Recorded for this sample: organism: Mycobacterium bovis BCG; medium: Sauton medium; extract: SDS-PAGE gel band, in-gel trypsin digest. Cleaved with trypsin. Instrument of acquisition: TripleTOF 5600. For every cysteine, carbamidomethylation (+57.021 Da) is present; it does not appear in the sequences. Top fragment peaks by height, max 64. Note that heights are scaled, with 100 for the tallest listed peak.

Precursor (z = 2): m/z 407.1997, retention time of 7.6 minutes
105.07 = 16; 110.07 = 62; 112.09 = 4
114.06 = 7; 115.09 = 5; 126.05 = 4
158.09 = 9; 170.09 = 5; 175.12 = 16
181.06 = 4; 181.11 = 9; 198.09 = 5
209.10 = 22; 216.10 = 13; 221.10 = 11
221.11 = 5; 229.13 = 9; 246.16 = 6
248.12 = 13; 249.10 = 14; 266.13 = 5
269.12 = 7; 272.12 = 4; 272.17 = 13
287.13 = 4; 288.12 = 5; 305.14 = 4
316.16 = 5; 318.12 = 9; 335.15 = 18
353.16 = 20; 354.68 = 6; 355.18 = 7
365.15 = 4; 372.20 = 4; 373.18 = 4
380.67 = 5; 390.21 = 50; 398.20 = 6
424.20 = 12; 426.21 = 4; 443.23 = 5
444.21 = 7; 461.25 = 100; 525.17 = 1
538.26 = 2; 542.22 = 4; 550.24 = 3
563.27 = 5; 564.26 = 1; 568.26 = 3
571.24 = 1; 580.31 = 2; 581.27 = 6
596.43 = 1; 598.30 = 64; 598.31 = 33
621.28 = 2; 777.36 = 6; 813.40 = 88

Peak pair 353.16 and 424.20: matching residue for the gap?
A residue mass of 71.04, that of alanine (A), matches the observed gap of 71.04.

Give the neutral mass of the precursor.
812.385 Da; that is (m/z − 1.00728) times 2.

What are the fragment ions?
461.25 y5, 813.40 precursor, 598.30 y6, 110.07 imm H, 390.21 y4, 209.10 internal HA, 353.16 b3, 335.15 b3-H2O, 175.12 y1, 216.10 b2, 424.20 b4, 229.13 y2-NH3, 158.09 y1-NH3, 181.11 internal HA-CO, 444.21 y5-NH3, 354.68 y7-H2O²⁺, 398.20 precursor-H2O²⁺, 246.16 y2, 198.09 b2-H2O, 316.16 y3-NH3, 112.09 imm R-NH3, 287.13 internal AGSA, 372.20 y4-H2O, 373.18 y4-NH3, 621.28 b7-H2O

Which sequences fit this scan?
SQHAGSAR
Posterior probability: 0.99